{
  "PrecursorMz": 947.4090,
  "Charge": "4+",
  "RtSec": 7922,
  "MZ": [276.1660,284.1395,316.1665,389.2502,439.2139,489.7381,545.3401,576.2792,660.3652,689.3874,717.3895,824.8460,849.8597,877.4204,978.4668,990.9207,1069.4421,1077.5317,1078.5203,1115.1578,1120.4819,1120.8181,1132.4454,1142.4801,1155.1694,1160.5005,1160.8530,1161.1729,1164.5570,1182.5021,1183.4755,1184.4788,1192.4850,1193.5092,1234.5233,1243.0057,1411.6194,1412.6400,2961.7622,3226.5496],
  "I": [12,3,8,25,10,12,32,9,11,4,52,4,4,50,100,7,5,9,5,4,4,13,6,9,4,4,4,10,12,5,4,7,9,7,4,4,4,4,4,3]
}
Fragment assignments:
| m/z | ion |
|---|---|
| 276.1660 | y2 |
| 284.1395 | int. PW |
| 389.2502 | y3 |
| 439.2139 | y8²⁺ |
| 489.7381 | y9²⁺ |
| 545.3401 | y5 |
| 660.3652 | y6 |
| 717.3895 | y7 |
| 877.4204 | y8 |
| 978.4668 | y9 |
| 1077.5317 | y10 |
| 1164.5570 | y11 |
| 1411.6194 | y13 |
Assignment: EC[Carbamidomethyl]DKRFKQDGGWSHWSPWSSC[Carbamidomethyl]SVTC[Carbamidomethyl]GDGVITR with an M+1 precursor (0.60); else EC[Carbamidomethyl]DKRFKQ[Deamidated]DGGWSHWSPWSSC[Carbamidomethyl]SVTC[Carbamidomethyl]GDGVITR (0.30)
Either deamidation, or the instrument picked a heavier isotope.
Taxon: Homo sapiens

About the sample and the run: Source organism: Homo sapiens. Recorded for this sample: material: peripheral blood mononuclear cell nuclear extract; treatment: none (nuclear proteome); extract: nuclear extract, FASP digest; method: label-free, SAX fractionation; fraction: SAX pH 5. Precursors were fragmented using HCD.